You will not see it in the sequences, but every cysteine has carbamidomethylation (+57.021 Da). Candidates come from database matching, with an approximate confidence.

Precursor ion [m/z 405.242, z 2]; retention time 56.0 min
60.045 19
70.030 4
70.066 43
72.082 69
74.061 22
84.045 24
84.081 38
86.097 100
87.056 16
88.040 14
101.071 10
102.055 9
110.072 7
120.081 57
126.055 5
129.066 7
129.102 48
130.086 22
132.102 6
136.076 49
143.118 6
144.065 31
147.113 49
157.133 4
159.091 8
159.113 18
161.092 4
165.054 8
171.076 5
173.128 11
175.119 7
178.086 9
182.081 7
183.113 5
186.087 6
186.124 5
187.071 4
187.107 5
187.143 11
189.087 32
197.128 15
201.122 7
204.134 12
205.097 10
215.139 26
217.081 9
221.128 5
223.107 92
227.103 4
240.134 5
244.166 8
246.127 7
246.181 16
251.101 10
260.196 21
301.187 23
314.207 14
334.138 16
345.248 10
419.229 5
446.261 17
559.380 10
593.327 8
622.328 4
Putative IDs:
  SYTIVVK (80%)
Observed mass: 808.469 Da
Interpreted peaks: a1 (60.045), Imm-V (72.082), Imm-T (74.061), Imm-K-17 (84.081), Imm-L/I (86.097), y1-18 (129.102), y1-17 (130.086), Imm-Y (136.076), y1 (147.113), a2 (223.107), y2 (246.181), b2 (251.101), TIV internal (314.207), b3-18 (334.138), y3 (345.248), y5 (559.380)

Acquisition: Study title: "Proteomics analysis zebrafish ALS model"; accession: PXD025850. This sample is of Danio rerio origin. Experimental condition: material: whole larvae; time: 6 days post fertilization. Protein cleavage by trypsin. The experiment used Q Exactive as its mass spectrometer.